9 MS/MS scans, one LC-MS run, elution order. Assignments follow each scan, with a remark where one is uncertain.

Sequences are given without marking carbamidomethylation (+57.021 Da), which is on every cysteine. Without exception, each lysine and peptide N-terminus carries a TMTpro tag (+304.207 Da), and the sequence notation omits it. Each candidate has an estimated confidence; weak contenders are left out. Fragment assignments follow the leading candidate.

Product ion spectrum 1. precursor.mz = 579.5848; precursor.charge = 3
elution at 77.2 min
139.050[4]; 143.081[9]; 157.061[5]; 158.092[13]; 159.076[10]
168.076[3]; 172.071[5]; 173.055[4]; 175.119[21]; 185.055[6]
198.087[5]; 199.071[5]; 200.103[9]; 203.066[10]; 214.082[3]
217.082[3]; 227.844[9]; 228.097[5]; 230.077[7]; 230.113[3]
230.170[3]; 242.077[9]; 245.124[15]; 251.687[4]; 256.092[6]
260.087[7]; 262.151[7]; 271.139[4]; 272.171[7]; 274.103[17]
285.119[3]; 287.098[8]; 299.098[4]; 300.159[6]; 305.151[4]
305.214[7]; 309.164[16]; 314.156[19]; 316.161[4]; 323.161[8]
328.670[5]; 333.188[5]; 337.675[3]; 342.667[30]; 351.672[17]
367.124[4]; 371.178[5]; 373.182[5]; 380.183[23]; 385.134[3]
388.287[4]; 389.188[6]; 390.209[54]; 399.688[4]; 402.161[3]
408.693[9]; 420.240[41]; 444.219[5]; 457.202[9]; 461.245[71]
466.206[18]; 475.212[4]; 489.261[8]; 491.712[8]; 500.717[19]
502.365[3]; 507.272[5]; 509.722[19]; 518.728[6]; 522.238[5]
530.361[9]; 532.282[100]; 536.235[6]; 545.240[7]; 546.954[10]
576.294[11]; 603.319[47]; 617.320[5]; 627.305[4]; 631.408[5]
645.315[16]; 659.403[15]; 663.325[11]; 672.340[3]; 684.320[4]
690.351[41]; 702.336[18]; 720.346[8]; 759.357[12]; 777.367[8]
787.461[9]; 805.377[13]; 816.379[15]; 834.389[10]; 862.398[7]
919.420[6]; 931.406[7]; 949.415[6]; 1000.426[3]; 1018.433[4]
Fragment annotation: 175.119 = y1, 262.151 = y2, 333.188 = y3, 390.209 = y4, 461.245 = y5, 532.282 = y6, 603.319 = y7, 690.351 = y8, 805.377 = y9, 862.398 = y10, 919.420 = y11, 420.240 = b1, 507.272 = b2, 158.092 = y1-NH3, 245.124 = y2-NH3, 316.161 = y3-NH3, 373.182 = y4-NH3, 444.219 = y5-NH3, 672.340 = y8-H2O, 489.261 = b2-H2O, 576.294 = b3-H3PO4, 663.325 = b4-H3PO4, 720.346 = b5-H3PO4, 777.367 = b6-H3PO4, 834.389 = b7-H3PO4, 949.415 = b8-H3PO4, 143.081 = AA internal, 159.076 = SA internal, 172.071 = GGG internal, 173.055 = GD internal, 185.055 = DS-H2O internal, 200.103 = AAG internal, 203.066 = DS internal, 230.077 = GGD internal, 230.113 = SAA internal, 242.077 = GDS-H2O internal, 256.092 = DSA-H2O internal, 260.087 = GDS internal, 271.139 = AAAG internal, 274.103 = DSA internal, 287.098 = GGGD internal, 305.214 = intact tag
Top candidate: DSS[Phospho]SGGGDSAAAGASR, more likely than not / DSSS[Phospho]GGGDSAAAGASR, less likely
From protein: Glycine dehydrogenase (decarboxylating), mitochondrial (GLDC, P23378)
Organism: Homo sapiens

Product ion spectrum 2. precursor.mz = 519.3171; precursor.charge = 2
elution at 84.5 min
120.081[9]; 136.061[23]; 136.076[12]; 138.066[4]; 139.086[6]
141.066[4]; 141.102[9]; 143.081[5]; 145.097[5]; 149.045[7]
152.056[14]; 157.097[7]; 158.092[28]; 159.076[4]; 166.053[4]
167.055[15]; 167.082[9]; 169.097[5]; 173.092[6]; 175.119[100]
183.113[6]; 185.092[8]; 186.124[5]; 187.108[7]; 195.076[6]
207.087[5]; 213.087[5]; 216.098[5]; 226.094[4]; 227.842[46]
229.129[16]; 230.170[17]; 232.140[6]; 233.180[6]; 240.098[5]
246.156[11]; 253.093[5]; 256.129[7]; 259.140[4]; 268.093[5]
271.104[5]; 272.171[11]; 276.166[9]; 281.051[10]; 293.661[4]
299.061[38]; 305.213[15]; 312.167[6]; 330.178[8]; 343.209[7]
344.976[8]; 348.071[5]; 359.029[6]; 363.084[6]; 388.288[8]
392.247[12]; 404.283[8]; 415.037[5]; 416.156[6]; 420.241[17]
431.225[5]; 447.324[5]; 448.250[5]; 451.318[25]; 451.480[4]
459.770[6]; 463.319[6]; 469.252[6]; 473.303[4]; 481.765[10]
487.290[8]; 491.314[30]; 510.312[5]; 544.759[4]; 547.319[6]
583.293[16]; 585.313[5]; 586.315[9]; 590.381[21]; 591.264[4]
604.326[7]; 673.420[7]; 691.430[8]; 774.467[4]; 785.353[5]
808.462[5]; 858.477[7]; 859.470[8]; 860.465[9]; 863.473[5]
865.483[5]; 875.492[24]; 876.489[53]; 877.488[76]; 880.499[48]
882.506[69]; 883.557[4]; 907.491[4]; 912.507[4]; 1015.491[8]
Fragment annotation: 175.119 = y1, 246.156 = y2, 448.250 = y4, 547.319 = y5, 392.247 = b1, 491.314 = b2, 590.381 = b3, 691.430 = b4, 158.092 = y1-NH3, 229.129 = y2-NH3, 330.178 = y3-NH3, 431.225 = y4-NH3, 473.303 = b2-H2O, 673.420 = b4-H2O, 774.467 = b5-H2O, 463.319 = a2, 510.312 = prec-H2O++, 305.213 = intact tag
Top candidate: SVVTTAR, almost certain
Modifications: only the fixed ones
Error: -0.5 ppm
From protein: SWI/SNF-related matrix-associated actin-dependent regulator of chromatin subfamily E member 1 (SMARCE1, Q969G3)
Organism: Homo sapiens
Order not shown by the fragments: none

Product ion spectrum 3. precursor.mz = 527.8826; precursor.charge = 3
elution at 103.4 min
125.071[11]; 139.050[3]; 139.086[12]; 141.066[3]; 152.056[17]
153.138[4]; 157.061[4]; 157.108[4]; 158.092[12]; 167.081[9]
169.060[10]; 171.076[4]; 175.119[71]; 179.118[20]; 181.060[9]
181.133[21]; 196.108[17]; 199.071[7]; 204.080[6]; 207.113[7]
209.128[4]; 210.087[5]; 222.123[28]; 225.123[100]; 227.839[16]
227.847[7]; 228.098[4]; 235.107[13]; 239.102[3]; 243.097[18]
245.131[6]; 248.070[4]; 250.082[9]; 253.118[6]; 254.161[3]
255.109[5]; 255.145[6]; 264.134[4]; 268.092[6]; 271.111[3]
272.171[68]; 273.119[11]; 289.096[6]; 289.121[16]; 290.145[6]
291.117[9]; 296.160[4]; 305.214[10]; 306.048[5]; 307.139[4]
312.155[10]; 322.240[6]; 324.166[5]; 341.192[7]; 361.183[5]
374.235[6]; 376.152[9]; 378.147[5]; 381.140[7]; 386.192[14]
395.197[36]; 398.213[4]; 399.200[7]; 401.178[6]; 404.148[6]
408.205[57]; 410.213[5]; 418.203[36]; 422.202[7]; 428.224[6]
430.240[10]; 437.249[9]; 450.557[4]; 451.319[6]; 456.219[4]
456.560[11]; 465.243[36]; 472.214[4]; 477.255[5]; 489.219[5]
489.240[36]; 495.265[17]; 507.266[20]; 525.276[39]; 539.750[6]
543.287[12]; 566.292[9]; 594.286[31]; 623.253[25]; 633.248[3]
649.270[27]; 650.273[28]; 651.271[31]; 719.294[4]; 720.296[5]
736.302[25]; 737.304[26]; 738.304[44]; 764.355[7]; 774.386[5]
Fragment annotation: 175.119 = y1, 272.171 = y2, 623.253 = y5, 465.243 = b1, 594.286 = b2, 157.108 = y1-H2O, 158.092 = y1-NH3, 254.161 = y2-H2O, 255.145 = y2-NH3, 341.192 = y3-H3PO4, 428.224 = y4-H3PO4, 525.276 = y5-H3PO4, 764.355 = b4-H3PO4, 437.249 = a1, 566.292 = a2, 305.214 = intact tag
Top candidate: CETS[Phospho]PPSS[Phospho]PR, more likely than not / CET[Phospho]SPPSS[Phospho]PR, less likely

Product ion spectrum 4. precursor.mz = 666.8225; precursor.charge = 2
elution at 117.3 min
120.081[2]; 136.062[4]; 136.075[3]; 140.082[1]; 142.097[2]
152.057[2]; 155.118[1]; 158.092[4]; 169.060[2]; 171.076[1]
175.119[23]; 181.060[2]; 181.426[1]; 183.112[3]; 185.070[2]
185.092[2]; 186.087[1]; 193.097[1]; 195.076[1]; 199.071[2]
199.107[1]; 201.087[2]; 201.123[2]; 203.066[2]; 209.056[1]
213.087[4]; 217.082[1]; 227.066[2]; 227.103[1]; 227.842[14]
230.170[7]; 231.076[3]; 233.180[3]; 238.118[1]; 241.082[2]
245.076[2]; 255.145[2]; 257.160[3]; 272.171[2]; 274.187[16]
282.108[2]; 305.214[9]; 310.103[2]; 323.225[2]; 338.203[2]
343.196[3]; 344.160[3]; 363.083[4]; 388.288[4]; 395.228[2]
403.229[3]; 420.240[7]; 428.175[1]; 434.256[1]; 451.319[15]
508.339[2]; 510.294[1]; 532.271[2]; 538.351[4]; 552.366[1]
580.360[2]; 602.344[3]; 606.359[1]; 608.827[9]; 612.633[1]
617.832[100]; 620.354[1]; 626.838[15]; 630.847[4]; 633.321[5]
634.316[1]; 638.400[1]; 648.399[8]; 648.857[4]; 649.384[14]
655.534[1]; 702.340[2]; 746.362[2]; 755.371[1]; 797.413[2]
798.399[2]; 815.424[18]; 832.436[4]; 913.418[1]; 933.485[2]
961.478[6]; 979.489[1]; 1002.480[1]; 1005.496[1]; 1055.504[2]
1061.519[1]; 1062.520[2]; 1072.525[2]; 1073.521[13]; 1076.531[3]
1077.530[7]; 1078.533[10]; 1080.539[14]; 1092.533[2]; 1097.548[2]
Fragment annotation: 175.119 = y1, 274.187 = y2, 403.229 = y3, 532.271 = y4, 633.321 = y5, 420.240 = b1, 158.092 = y1-NH3, 257.160 = y2-NH3, 702.340 = y6-H3PO4, 815.424 = y7-H3PO4, 602.344 = b3-H3PO4, 832.436 = b5-H3PO4, 961.478 = b6-H3PO4, 617.832 = prec-H3PO4++, 305.214 = intact tag
Top candidate: DLS[Phospho]TEEVR, highly likely / DLST[Phospho]EEVR, less likely
Modifications: phosphorylation on S3
Error: +0.7 ppm
From protein: Microtubule-associated protein 1A (MAP1A, P78559)
Organism: Homo sapiens
Order not shown by the fragments: L2-S3

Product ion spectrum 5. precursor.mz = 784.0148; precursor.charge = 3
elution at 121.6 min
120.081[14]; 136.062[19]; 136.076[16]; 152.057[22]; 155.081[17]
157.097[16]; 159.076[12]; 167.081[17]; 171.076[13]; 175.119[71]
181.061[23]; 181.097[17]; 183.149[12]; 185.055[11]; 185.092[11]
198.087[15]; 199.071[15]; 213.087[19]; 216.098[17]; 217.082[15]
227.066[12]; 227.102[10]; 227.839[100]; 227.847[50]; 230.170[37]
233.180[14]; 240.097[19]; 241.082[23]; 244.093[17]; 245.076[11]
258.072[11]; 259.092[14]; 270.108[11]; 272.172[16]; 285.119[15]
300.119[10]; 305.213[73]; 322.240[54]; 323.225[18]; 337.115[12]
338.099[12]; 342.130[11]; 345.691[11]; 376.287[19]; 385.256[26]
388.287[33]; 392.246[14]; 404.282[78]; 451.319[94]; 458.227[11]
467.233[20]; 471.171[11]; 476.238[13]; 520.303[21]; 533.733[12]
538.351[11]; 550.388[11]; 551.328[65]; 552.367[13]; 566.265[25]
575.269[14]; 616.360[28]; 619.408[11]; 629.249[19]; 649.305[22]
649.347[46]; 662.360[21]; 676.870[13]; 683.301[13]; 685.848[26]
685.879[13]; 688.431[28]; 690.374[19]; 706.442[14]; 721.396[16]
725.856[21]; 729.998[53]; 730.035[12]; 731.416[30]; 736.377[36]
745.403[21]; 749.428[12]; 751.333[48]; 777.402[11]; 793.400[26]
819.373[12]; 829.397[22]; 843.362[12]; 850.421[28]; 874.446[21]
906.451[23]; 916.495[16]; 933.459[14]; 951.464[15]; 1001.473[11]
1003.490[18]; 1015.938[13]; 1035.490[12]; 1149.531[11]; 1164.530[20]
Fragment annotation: 175.119 = y1, 385.256 = y3, 649.305 = y5, 392.246 = b1, 520.303 = b2, 649.347 = b3, 736.377 = b4, 793.400 = b5, 850.421 = b6, 951.464 = b7, 551.328 = y5-H3PO4, 749.428 = y7-H3PO4, 829.397 = y7-H2O, 933.459 = b7-H2O, 1149.531 = b9-H3PO4, 305.213 = intact tag
Top candidate: SQESGGTES[Phospho]AANPTPS[Phospho]PIR, more likely than not / SQESGGTESAANPT[Phospho]PS[Phospho]PIR, less likely
From protein: G protein-regulated inducer of neurite outgrowth 3 (GPRIN3, Q6ZVF9)
Organism: Homo sapiens

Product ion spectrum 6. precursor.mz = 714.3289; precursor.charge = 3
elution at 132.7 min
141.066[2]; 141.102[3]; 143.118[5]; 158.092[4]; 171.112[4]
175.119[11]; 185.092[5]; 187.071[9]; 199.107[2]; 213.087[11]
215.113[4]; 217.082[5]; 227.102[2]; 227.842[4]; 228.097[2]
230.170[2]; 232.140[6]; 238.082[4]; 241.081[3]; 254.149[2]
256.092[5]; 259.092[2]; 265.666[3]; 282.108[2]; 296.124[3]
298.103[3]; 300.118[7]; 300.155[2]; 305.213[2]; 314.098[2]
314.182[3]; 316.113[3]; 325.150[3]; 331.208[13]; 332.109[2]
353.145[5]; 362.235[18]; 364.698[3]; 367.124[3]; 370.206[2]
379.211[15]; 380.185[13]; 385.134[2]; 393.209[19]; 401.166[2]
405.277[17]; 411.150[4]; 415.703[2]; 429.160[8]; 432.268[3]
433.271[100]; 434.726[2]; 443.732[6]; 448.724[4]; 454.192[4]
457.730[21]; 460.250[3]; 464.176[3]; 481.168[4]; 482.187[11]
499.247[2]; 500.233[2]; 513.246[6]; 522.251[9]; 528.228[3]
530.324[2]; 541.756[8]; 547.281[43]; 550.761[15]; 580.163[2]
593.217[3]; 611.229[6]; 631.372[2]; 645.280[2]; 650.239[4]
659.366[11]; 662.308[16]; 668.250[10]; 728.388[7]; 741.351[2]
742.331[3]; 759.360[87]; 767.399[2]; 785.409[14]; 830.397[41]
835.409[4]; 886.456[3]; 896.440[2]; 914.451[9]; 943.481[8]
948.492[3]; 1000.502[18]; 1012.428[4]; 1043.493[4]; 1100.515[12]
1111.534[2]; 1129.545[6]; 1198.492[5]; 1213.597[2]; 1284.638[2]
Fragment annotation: 175.119 = y1, 232.140 = y2, 331.208 = y3, 460.250 = y4, 547.281 = y5, 662.308 = y6, 759.360 = y7, 380.185 = y7++, 830.397 = y8, 415.703 = y8++, 943.481 = y9, 1000.502 = y10, 1129.545 = y11, 362.235 = b1, 433.271 = b2, 530.324 = b3, 659.366 = b4, 1012.428 = b7, 1198.492 = b9, 158.092 = y1-NH3, 215.113 = y2-NH3, 314.182 = y3-NH3, 645.280 = y6-NH3, 741.351 = y7-H2O, 742.331 = y7-NH3, 1111.534 = y11-H2O, 728.388 = b5-H3PO4, 785.409 = b6-H3PO4, 914.451 = b7-H3PO4, 1043.493 = b8-H3PO4, 1100.515 = b9-H3PO4, 1213.597 = b10-H3PO4, 1284.638 = b11-H3PO4, 405.277 = a2, 631.372 = a4, 143.118 = GL-CO internal, 171.112 = GL internal, 185.092 = PD-CO internal, 187.071 = GE internal, 199.107 = PE-CO internal, 213.087 = PD internal, 217.082 = SE internal, 227.102 = PE internal, 241.081 = EE-H2O internal, 259.092 = EE internal, 282.108 = PDS-H2O internal, 298.103 = GEE-H2O internal, 300.118 = PDS internal, 300.155 = EGL internal, 314.098 = DSE-H2O internal, 316.113 = GEE internal, 332.109 = DSE internal, 429.160 = PDSE internal, 528.228 = PDSEV internal, 580.163 = PES[Phospho]GE internal, 305.213 = intact tag
Top candidate: GAPES[Phospho]GEEGLAPDSEVGR, almost certain
Modifications: phosphorylation on S5
Error: +0.1 ppm
From protein: Transcriptional repressor RHIT (ZNF205, O95201)
Organism: Homo sapiens
Order not shown by the fragments: S5-E7

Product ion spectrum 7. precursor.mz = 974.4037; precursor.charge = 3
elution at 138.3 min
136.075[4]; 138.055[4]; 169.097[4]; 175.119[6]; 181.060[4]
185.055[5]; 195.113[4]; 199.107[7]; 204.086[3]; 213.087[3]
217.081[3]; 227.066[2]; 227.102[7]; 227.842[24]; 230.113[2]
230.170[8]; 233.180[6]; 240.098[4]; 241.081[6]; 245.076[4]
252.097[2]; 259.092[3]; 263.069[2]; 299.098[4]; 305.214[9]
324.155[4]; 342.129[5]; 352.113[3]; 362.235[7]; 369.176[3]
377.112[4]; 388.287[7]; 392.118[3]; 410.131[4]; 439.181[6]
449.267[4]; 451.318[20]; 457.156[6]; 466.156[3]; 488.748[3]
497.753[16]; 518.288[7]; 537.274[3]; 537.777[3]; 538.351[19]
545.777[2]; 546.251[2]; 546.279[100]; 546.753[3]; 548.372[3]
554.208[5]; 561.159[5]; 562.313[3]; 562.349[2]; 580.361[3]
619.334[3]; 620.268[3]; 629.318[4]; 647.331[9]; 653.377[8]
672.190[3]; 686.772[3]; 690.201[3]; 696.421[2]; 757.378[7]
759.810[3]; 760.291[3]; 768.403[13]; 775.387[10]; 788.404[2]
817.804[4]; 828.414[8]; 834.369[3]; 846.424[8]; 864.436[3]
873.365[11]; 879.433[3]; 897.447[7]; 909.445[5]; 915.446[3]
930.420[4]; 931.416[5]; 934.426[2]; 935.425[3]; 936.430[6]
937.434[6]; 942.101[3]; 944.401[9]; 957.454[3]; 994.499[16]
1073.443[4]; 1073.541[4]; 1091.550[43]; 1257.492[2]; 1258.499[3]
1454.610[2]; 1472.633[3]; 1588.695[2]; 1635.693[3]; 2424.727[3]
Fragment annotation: 451.318 = y1, 538.351 = y2, 653.377 = y3, 768.403 = y4, 897.447 = y5, 994.499 = y6, 497.753 = y6++, 1091.550 = y7, 546.279 = y7++, 362.235 = b1, 449.267 = b2, 873.365 = b5, 944.401 = b6, 1073.443 = b7, 879.433 = y5-H2O, 488.748 = y6-H2O++, 1073.541 = y7-H2O, 537.274 = y7-H2O++, 518.288 = b3-H3PO4, 647.331 = b4-H3PO4, 775.387 = b5-H3PO4, 846.424 = b6-H3PO4, 1257.492 = b9-H3PO4, 195.113 = PP internal, 199.107 = PE-CO internal, 217.081 = ED-CO internal, 227.066 = ED-H2O internal, 227.102 = PE internal, 245.076 = ED internal, 263.069 = M[Oxidation]D internal, 324.155 = PPE internal, 342.129 = PED internal, 377.112 = DNM[Oxidation] internal, 439.181 = PPED internal, 457.156 = PEDD internal, 554.208 = PPEDD internal, 305.214 = intact tag, 537.777 = y7-H2O++ 13C, 1258.499 = b9-H3PO4 13C
Top candidate: GSS[Phospho]EQAES[Phospho]DNM[Oxidation]DVPPEDDSK, highly likely
Modifications: phosphorylation on S3, phosphorylation on S8 and oxidation on M11
Error: +1.3 ppm
From protein: Interleukin enhancer-binding factor 3 (ILF3, Q12906)
Organism: Homo sapiens
Order not shown by the fragments: S3-Q5, S8-V13

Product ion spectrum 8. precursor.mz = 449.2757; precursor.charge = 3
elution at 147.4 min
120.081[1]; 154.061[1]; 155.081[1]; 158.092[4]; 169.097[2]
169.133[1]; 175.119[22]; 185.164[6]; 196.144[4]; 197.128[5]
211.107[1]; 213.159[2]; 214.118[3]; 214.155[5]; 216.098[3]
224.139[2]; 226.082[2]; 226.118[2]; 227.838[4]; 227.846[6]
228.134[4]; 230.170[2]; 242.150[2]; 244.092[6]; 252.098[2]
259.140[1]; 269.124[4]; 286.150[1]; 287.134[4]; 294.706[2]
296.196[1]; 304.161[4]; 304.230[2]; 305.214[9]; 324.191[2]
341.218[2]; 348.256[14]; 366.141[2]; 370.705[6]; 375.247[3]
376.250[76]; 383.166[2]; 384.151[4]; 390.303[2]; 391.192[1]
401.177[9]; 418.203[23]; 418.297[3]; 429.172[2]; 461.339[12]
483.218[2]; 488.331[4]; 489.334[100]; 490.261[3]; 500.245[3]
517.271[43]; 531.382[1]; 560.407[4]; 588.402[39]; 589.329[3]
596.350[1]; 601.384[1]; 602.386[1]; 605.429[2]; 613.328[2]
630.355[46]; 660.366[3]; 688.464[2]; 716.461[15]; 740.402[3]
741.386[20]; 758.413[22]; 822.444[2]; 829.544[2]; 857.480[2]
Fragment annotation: 175.119 = y1, 304.161 = y2, 418.203 = y3, 517.271 = y4, 259.140 = y4++, 630.355 = y5, 758.413 = y6, 857.480 = y7, 324.191 = y8+++, 376.250 = b1, 489.334 = b2, 588.402 = b3, 716.461 = b4, 829.544 = b5, 158.092 = y1-NH3, 286.150 = y2-H2O, 287.134 = y2-NH3, 401.177 = y3-NH3, 500.245 = y4-NH3, 613.328 = y5-NH3, 740.402 = y6-H2O, 741.386 = y6-NH3, 370.705 = y6-H2O++, 348.256 = a1, 461.339 = a2, 560.407 = a3, 688.464 = a4, 185.164 = IV-CO internal, 213.159 = IV internal, 214.118 = VN internal, 214.155 = QL-CO internal, 216.098 = NE-CO internal, 226.082 = NE-H2O internal, 228.134 = VQ internal, 242.150 = QL internal, 244.092 = NE internal, 341.218 = IVQ internal, 305.214 = intact tag
Top candidate: AIVQLVNER, almost certain
Modifications: only the fixed ones
Error: +0.2 ppm
From protein: Platelet-activating factor acetylhydrolase IB subunit alpha1 (PAFAH1B3, Q15102)
Organism: Homo sapiens
Order not shown by the fragments: none

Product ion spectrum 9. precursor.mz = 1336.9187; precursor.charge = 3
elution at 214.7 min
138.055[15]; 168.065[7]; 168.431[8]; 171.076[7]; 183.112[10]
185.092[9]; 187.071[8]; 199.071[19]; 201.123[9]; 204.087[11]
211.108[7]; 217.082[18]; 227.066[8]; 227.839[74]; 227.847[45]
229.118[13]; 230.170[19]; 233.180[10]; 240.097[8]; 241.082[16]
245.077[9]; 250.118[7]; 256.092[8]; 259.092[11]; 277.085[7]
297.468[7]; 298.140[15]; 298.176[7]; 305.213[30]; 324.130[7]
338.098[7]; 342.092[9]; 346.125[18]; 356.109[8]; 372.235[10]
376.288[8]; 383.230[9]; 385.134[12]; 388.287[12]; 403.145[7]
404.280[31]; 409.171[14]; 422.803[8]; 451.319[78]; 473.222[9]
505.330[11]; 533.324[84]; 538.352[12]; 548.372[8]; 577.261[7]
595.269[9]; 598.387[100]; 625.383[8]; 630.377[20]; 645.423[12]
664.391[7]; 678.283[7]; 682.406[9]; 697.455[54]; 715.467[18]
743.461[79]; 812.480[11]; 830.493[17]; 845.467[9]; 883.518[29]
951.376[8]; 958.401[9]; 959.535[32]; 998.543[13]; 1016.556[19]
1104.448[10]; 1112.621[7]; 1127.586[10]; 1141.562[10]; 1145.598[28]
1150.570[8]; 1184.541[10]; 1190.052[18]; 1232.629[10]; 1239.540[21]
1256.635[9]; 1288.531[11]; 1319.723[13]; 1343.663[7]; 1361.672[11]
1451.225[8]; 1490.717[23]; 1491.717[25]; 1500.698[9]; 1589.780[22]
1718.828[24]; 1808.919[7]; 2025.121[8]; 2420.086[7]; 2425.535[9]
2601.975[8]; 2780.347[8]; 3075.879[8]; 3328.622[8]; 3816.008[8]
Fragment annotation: 451.319 = y1, 598.387 = y2, 697.455 = y3, 883.518 = y5, 998.543 = y6, 1127.586 = y7, 1256.635 = y8, 1500.698 = y10, 404.280 = b1, 533.324 = b2, 630.377 = b3, 743.461 = b4, 830.493 = b5, 959.535 = b6, 1016.556 = b7, 1145.598 = b8, 1232.629 = b9, 1361.672 = b10, 1490.717 = b11, 1589.780 = b12, 1718.828 = b13, 812.480 = b5-H2O, 1343.663 = b10-H2O, 376.288 = a1, 505.330 = a2, 715.467 = a4, 183.112 = IS-H2O internal, 187.071 = EG internal, 199.071 = SE-H2O internal, 201.123 = IS internal, 211.108 = EV-H2O internal, 217.082 = SE internal, 227.066 = DE-H2O internal, 229.118 = EV internal, 241.082 = EE-H2O internal, 245.077 = DE internal, 259.092 = EE internal, 298.176 = PIS internal, 346.125 = ESE internal, 403.145 = SEGE internal, 305.213 = intact tag, 1491.717 = b11 13C
Top candidate: VEPISEGESEEVEVT[Phospho]DIS[Phospho]DEDEEDGEVFK, almost certain
Modifications: phosphorylation on T15 and phosphorylation on S18
Error: -0.4 ppm
From protein: ETS domain-containing transcription factor ERF (ERF, P50548)
Organism: Homo sapiens
Order not shown by the fragments: V14-D19, E20-D21, G25-E26

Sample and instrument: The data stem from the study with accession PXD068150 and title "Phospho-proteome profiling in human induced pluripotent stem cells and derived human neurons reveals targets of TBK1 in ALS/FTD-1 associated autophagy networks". The sample was taken from Homo sapiens. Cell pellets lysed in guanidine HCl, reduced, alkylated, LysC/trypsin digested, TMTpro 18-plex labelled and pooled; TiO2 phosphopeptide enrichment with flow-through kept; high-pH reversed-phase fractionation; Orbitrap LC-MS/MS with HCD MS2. Recorded for this sample: method: TMTpro 18-plex, Orbitrap HCD MS2. Protease: trypsin. Fragmented by HCD.